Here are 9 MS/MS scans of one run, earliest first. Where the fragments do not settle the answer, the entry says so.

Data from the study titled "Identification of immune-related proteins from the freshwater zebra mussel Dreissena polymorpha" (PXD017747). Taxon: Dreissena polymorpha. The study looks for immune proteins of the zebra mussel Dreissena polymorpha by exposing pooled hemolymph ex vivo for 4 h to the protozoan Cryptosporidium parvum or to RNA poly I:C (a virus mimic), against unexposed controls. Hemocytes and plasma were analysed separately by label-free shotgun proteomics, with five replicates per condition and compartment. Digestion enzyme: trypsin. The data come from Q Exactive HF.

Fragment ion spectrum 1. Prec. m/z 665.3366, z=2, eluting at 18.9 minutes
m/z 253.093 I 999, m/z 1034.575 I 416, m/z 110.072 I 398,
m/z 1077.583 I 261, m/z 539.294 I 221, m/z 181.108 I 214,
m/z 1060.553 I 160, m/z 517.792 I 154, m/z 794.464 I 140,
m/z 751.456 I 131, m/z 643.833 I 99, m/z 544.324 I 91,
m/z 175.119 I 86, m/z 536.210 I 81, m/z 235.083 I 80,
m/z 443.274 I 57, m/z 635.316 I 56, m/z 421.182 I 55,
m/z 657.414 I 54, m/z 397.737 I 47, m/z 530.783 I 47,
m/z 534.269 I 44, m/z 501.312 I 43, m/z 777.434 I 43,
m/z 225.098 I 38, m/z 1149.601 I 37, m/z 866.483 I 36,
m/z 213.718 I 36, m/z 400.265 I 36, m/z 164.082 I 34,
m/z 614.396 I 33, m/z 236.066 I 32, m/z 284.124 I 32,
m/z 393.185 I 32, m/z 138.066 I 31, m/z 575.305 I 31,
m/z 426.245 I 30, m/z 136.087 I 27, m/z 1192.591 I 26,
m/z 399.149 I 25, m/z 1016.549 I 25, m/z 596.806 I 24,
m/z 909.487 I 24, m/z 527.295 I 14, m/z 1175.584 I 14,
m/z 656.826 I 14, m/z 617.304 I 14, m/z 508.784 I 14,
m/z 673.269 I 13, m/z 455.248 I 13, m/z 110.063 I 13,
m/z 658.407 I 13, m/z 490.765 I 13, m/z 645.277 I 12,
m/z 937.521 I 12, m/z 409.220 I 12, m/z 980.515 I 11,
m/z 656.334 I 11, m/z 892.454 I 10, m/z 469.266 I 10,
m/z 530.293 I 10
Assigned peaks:
175.119	y1
443.274	y3
544.324	y4
657.414	y5
794.464	y6
397.737	y6++
909.487	y7
455.248	y7++
980.515	y8
490.765	y8++
1077.583	y9
539.294	y9++
1192.591	y10
596.806	y10++
253.093	b2
421.182	b4
536.210	b5
673.269	b6
426.245	y3-NH3
527.295	y4-NH3
777.434	y6-NH3
892.454	y7-NH3
1060.553	y9-NH3
530.293	y9-H2O++
530.783	y9-NH3++
1175.584	y10-NH3
235.083	b2-H2O
225.098	a2
393.185	a4
645.277	a6
656.334	precursor-H2O++
656.826	precursor-NH3++
284.124	int. DPA
399.149	int. DPAD
534.269	int. PADHL
635.316	int. PADHLT
110.072	imm. H
Shortlist:
  HDPADHLTPK(+43.01)R	90%
Error: +0.1 ppm
Explained intensity: 69%
Bonds covered: 9 of 10
Source protein: Reelin (DPMN_131701, A0A9D4FR46)
Measured neutral mass: 1328.659 Da

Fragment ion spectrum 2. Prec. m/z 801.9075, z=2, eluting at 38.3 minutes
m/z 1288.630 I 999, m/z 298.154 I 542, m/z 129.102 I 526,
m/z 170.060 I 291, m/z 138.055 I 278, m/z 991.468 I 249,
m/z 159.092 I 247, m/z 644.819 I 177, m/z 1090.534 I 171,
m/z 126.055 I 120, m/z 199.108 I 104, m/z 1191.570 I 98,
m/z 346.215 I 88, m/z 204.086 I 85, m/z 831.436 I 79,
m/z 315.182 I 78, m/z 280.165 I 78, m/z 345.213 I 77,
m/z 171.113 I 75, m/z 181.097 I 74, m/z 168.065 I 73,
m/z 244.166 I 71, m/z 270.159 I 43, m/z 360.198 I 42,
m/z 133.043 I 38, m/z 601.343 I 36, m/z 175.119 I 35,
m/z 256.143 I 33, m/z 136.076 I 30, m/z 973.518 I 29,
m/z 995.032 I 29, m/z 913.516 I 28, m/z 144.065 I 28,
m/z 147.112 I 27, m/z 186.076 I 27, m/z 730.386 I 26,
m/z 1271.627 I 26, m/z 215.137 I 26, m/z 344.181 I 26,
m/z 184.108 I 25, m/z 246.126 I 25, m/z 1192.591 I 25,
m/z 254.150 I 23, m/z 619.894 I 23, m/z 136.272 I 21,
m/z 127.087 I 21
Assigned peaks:
175.119	y1
360.198	y3
730.386	y6
831.436	y7
991.468	y8
1090.534	y9
1191.570	y10
1288.630	y11
644.819	y11++
315.182	b2
298.154	b2-NH3
171.113	int. PT-CO
181.097	int. PT-H2O
199.108	int. PT
133.043	imm. C(cam)
159.092	imm. W
Shortlist:
  WKPTVC(+57.02)TE(+14.02)NIQGR	50%
Measured neutral mass: 1601.800 Da

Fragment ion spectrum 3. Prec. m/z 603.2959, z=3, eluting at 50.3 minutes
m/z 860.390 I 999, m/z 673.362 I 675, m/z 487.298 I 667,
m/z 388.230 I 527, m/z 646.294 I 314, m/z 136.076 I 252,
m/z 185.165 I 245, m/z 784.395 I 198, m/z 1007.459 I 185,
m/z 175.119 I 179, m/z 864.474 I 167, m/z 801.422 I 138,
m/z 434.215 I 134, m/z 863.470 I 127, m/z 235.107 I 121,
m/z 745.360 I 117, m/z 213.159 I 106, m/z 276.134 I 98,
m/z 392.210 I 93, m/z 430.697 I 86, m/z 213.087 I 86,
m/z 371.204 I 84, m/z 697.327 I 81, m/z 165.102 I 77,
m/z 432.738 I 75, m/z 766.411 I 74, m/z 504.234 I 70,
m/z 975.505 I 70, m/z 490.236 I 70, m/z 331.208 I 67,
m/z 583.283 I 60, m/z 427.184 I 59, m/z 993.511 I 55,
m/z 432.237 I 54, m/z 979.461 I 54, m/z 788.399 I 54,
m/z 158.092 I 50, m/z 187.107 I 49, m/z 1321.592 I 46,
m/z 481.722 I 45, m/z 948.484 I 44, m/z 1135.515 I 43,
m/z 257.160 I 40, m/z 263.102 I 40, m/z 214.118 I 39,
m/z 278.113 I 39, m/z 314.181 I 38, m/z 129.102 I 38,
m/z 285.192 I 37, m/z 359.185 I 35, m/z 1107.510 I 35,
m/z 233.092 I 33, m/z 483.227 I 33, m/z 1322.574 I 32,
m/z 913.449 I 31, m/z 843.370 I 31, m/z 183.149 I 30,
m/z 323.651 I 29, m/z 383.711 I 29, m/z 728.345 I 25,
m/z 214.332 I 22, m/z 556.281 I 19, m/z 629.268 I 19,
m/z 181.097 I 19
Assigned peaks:
175.119	y1
331.208	y3
388.230	y4
487.298	y5
673.362	y7
801.422	y8
948.484	y9
278.113	b2
434.215	b3
646.294	b5
323.651	b5++
745.360	b6
860.390	b7
430.697	b7++
1007.459	b8
504.234	b8++
1135.515	b9
1321.592	b11
158.092	y1-NH3
257.160	y2-NH3
314.181	y3-NH3
371.204	y4-NH3
784.395	y8-NH3
392.210	y8-H2O++
629.268	b5-NH3
843.370	b7-NH3
979.461	a8
213.087	int. PD
214.118	int. VGG
235.107	int. DF-CO
263.102	int. DF
276.134	int. FQ
427.184	int. PDVD
483.227	int. NRPD
136.076	imm. Y
Shortlist:
  YNRPDVDFQADVGGVR	75%
Measured neutral mass: 1806.866 Da

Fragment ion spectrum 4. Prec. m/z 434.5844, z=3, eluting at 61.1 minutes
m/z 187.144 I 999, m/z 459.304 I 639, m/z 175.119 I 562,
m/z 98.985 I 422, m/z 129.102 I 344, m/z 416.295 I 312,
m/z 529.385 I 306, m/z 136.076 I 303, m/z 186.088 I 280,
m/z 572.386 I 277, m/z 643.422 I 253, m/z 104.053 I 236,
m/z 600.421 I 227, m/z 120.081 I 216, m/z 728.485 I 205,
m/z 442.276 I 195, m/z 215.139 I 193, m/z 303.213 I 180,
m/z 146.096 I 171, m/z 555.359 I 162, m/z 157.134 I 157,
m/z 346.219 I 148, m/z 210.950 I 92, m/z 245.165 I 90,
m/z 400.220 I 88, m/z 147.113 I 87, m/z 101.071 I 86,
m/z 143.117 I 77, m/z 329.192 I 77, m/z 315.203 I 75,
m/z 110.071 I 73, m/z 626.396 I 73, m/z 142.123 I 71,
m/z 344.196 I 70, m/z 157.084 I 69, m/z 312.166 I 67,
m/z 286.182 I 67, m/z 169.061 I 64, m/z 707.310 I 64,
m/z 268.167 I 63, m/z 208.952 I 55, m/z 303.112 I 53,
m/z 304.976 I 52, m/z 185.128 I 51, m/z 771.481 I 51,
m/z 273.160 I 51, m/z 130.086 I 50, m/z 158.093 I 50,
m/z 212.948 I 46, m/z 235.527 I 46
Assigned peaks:
175.119	y1
346.219	y2
459.304	y3
572.386	y4
643.422	y5
771.481	y7
215.139	b2
400.220	b4
158.093	y1-NH3
329.192	y2-NH3
442.276	y3-NH3
555.359	y4-NH3
626.396	y5-NH3
268.167	b3-H2O
187.144	a2
157.134	int. IA-CO
185.128	int. IA
186.088	int. AN
303.112	int. NMG
104.053	imm. M
Shortlist:
  TIANMGAALIK(+43.01)R	90%
Error: +2.2 ppm
Explained intensity: 53%
Bonds covered: 8 of 11
Source protein: Vitellogenin domain-containing protein (DPMN_192633, A0A9D4BFA6)
Measured neutral mass: 1300.731 Da

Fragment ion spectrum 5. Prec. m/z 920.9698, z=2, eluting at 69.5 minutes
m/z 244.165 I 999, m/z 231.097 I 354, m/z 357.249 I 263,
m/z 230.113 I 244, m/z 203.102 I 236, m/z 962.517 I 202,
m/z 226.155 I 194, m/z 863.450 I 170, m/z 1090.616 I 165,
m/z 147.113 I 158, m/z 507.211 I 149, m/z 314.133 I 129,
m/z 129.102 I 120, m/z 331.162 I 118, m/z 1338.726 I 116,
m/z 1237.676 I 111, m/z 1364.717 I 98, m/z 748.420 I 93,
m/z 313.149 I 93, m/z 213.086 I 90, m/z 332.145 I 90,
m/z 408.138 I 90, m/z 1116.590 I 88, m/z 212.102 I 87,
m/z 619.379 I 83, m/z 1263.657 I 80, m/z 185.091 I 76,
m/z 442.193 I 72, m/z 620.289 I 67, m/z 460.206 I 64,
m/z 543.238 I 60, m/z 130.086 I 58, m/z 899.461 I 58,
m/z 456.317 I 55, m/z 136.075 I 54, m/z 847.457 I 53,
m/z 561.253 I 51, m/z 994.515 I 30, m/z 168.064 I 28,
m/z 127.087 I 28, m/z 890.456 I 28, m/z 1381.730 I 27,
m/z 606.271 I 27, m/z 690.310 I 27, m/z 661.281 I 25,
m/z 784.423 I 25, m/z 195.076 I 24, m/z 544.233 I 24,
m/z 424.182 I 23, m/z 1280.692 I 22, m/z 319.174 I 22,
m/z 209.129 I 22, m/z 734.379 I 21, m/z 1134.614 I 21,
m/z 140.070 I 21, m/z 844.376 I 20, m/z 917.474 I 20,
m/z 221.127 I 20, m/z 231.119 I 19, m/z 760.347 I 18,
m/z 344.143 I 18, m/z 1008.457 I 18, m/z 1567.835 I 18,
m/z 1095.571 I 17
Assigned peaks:
147.113	y1
244.165	y2
357.249	y3
456.317	y4
619.379	y5
748.420	y6
863.450	y7
962.517	y8
1280.692	y10
1381.730	y11
231.097	b2
332.145	b3
460.206	b4
561.253	b5
129.102	y1-H2O
130.086	y1-NH3
226.155	y2-H2O
1116.590	y9-NH3
1263.657	y10-NH3
1364.717	y11-NH3
213.086	b2-H2O
314.133	b3-H2O
442.193	b4-H2O
543.238	b5-H2O
690.310	b6-H2O
203.102	a2
212.102	int. TQ-H2O
230.113	int. TQ
313.149	int. TQT-H2O
319.174	int. FK(+43.01)
331.162	int. TQT
344.143	int. VDE
408.138	int. DEY
507.211	int. VDEY
136.075	imm. Y
231.119	int. TQ isotope
Shortlist:
  TETQTFK(+43.01)VDEYVLPK	90%
Error: -0.2 ppm
Explained intensity: 81%
Bonds covered: 12 of 14
Source protein: Alpha-2-macroglobulin (DPMN_107739, A0A9D4K7I7)
Measured neutral mass: 1839.925 Da

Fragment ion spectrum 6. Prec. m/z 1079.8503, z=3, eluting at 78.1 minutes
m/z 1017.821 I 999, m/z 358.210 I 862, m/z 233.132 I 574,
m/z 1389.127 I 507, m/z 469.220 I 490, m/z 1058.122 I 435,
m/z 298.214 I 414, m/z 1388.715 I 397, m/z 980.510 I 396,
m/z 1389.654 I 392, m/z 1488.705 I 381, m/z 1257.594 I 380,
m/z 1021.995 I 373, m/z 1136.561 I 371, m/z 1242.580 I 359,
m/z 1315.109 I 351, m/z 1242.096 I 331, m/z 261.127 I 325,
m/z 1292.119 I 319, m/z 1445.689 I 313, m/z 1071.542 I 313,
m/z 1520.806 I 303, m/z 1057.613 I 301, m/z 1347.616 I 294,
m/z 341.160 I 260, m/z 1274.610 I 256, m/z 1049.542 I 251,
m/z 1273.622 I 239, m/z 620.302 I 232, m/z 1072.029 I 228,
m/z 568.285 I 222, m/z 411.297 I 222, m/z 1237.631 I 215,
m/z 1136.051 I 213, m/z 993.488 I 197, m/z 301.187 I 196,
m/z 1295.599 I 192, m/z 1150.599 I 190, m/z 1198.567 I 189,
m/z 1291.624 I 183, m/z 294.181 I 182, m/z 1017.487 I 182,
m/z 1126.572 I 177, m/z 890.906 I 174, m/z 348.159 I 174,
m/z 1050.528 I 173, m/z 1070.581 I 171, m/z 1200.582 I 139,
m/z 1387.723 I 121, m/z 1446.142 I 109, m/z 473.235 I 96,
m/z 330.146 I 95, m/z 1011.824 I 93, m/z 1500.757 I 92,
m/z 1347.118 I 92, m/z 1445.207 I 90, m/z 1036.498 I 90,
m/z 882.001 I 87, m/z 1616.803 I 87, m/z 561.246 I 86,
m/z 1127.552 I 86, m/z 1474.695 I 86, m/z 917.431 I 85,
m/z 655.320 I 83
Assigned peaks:
993.488	y18++
1021.995	y19++
1071.542	y20++
1136.051	y21++
1200.582	y22++
1257.594	y23++
1315.109	y24++
1445.207	y26++
1488.705	y27++
261.127	b2
348.159	b3
1127.552	y21-NH3++
330.146	b3-H2O
233.132	a2
1136.561	y21++ isotope
Shortlist:
  M(+15.99)ISLFDNEEVGSESAQGAASSFQEYVLRR picked at isotope +1	90%
Explained intensity: 25%
Bonds covered: 9 of 28
Measured neutral mass: 3236.529 Da (M+1 peak)

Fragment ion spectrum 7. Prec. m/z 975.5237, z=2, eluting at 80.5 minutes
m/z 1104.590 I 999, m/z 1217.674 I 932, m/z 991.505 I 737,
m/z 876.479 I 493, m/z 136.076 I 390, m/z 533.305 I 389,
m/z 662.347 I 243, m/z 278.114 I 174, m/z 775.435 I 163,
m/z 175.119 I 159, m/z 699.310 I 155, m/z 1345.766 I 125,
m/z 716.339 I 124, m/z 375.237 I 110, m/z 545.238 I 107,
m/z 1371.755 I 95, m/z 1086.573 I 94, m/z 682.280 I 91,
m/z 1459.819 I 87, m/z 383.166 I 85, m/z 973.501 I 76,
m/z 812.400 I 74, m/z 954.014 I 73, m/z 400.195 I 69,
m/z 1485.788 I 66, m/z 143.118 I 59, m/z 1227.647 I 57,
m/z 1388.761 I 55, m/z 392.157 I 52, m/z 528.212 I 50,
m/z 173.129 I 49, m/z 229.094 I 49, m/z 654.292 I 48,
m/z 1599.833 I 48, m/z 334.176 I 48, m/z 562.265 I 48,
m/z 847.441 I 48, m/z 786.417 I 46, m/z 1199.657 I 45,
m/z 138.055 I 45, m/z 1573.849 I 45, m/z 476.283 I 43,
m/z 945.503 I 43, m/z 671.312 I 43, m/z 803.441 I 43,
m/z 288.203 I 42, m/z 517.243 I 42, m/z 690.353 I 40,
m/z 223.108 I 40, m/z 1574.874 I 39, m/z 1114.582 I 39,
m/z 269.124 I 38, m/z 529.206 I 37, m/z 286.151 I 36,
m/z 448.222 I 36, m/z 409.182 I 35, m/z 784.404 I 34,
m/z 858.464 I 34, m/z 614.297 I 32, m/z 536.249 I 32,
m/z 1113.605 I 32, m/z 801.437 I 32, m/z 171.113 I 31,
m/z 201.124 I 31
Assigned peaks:
175.119	y1
288.203	y2
375.237	y3
476.283	y4
533.305	y5
662.347	y6
775.435	y7
876.479	y8
991.505	y9
1104.590	y10
1217.674	y11
171.113	b2
334.176	b3
448.222	b4
562.265	b5
858.464	y8-H2O
973.501	y9-H2O
1086.573	y10-H2O
1199.657	y11-H2O
1371.755	y12-NH3
1485.788	y13-NH3
1599.833	y14-NH3
545.238	b5-NH3
716.339	b6-NH3
143.118	a2
173.129	int. SL-CO
201.124	int. SL
229.094	int. NN
278.114	int. YN
286.151	int. NK(+43.01)
392.157	int. YNN
400.195	int. NNK(+43.01)
136.076	imm. Y
Shortlist:
  GLYNNK(+43.01)LLDTLEGTSLR	90%
Error: +5.7 ppm
Explained intensity: 78%
Bonds covered: 15 of 16
Measured neutral mass: 1949.033 Da

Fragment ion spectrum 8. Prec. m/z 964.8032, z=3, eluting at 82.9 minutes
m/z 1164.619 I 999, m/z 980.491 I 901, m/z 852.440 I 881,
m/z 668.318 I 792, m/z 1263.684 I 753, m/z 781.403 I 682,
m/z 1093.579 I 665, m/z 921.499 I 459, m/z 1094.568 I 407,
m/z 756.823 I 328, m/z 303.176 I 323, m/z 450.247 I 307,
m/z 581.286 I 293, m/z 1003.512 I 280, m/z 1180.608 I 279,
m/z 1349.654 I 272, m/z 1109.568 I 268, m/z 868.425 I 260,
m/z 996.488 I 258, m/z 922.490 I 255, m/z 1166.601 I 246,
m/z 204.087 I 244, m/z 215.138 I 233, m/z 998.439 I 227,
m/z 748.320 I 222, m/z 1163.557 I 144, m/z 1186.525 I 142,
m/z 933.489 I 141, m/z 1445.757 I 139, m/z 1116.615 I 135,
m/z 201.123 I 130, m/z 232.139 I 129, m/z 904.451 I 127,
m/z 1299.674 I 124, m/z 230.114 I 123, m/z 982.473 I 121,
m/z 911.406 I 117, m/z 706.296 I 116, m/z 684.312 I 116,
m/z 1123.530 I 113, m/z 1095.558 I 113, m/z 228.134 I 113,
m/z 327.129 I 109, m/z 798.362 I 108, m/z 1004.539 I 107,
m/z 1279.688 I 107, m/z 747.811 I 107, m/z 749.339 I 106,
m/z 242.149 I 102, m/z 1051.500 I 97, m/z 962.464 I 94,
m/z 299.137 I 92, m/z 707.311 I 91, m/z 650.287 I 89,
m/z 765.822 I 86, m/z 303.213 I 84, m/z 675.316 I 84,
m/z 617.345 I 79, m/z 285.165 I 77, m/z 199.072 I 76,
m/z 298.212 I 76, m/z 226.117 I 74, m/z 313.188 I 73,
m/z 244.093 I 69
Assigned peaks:
303.176	y3
450.247	y4
581.286	y5
668.318	y6
781.403	y7
852.440	y8
980.491	y9
1093.579	y10
1164.619	y11
1263.684	y12
285.165	b2
650.287	b5
707.311	b6
911.406	b8
998.439	b9
1186.525	b11
765.822	b14++
706.296	b13-H2O++
756.823	b14-H2O++
201.123	int. TV
230.114	int. TQ
242.149	int. LQ
244.093	int. QD
313.188	int. ALQ
Shortlist:
  QRN(+0.98)SYGGFSSTQDTVVALQALSMFGAR	60%
  Q(+0.98)RNSYGGFSSTQDTVVALQALSMFGAR	35%
Source protein: Alpha-2-macroglobulin (DPMN_107739, A0A9D4K7I7)
Measured neutral mass: 2891.388 Da

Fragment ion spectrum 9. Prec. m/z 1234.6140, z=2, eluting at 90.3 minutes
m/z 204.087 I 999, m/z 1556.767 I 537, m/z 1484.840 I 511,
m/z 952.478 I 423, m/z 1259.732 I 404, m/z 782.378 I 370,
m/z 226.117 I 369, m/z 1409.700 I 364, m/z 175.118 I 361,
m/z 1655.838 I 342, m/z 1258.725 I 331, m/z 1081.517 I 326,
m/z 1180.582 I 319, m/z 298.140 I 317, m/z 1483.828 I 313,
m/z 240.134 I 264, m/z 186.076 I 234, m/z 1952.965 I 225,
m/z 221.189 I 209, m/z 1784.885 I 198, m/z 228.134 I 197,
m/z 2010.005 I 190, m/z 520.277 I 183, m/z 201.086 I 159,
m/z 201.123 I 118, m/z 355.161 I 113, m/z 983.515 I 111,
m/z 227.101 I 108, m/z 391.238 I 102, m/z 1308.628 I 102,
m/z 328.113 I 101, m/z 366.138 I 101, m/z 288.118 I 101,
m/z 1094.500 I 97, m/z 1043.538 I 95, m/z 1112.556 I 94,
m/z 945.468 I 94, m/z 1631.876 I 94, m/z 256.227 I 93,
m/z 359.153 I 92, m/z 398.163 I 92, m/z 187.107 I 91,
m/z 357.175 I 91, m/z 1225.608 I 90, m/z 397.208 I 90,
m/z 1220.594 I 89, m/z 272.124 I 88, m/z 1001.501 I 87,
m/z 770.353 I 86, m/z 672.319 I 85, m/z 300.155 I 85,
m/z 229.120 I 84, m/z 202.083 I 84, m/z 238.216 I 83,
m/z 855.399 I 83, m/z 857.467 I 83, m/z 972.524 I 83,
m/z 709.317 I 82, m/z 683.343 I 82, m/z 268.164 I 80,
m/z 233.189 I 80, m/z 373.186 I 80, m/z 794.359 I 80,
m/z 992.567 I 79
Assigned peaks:
391.238	y3
520.277	y4
782.378	y6
952.478	y8
1081.517	y9
1180.582	y10
1308.628	y11
1409.700	y12
1556.767	y13
1655.838	y14
1784.885	y15
1952.965	y17
2010.005	y18
187.107	b2
683.343	b8
240.134	b3-H2O
794.359	b9-H2O
1225.608	precursor-NH3++
226.117	int. AGP
272.124	int. AEA
288.118	int. SAE
298.140	int. PAE
300.155	int. AEV
355.161	int. EAGP
357.175	int. QVE
359.153	int. SAEA
397.208	int. PAEV
Shortlist:
  VSAEAGPAEVFTQVEGIFDEMLK picked at isotope +1	99%
Explained intensity: 48%
Bonds covered: 14 of 22
Source protein: adenylate kinase (DPMN_152544, A0A9D4FHM8)
Measured neutral mass: 2467.213 Da (M+1 peak)